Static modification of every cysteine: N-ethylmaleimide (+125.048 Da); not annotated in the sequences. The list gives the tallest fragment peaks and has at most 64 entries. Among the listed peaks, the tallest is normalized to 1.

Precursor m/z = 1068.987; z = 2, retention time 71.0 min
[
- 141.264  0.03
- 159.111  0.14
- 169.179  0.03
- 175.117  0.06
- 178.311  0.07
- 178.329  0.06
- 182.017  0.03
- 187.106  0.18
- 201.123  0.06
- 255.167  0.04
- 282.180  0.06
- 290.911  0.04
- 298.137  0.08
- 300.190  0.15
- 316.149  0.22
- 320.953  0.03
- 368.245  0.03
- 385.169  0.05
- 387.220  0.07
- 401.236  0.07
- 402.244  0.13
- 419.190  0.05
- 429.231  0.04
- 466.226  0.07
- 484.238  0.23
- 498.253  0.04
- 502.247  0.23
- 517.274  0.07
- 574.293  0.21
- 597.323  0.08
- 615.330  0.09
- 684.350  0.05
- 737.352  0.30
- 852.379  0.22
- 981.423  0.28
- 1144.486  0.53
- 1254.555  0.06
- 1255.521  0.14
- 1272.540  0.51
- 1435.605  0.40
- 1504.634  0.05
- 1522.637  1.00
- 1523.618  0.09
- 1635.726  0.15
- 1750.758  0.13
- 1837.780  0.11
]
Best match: SVLSDISYQYEDYGDNIR, probability 50%; else SVLSDISYQYEDYGDNLR, probability 50%
I/L variants: identical fragment masses.
Peak identities for the leading candidate: y12 (1522.637) | y9 (1144.486) | y10 (1272.540) | y11 (1435.605) | y6 (737.352) | y8 (981.423) | b5 (502.247) | b5-H2O (484.238) | y7 (852.379) | int(LSD) (316.149) | y5 (574.293) | b2 (187.106) | b3 (300.190) | y13 (1635.726) | a2 (159.111) | y10-NH3 (1255.521) | y3 (402.244) | y14 (1750.758) | y15 (1837.780) | b6 (615.330) | int(LSD-H2O) (298.137) | b6-H2O (597.323) | y4 (517.274) | b4 (387.220) | int(LS) (201.123) | y1 (175.117) | b3-H2O (282.180) | y12-H2O (1504.634) | b7-H2O (684.350) | int(LSDI) (429.231)

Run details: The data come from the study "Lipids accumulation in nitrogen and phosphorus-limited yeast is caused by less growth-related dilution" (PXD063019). Species in the dataset: Yarrowia lipolytica and Rhodotorula toruloides. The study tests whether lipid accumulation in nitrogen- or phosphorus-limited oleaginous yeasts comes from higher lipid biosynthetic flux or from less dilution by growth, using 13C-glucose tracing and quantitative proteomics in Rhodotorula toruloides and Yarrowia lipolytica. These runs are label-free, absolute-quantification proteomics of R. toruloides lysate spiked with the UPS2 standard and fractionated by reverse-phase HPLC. Sample conditions: strain: IFO0880; material: cells; method: label-free data-dependent acquisition, Orbitrap Fusion Lumos. Digestion enzyme: trypsin. The fragmentation method was HCD.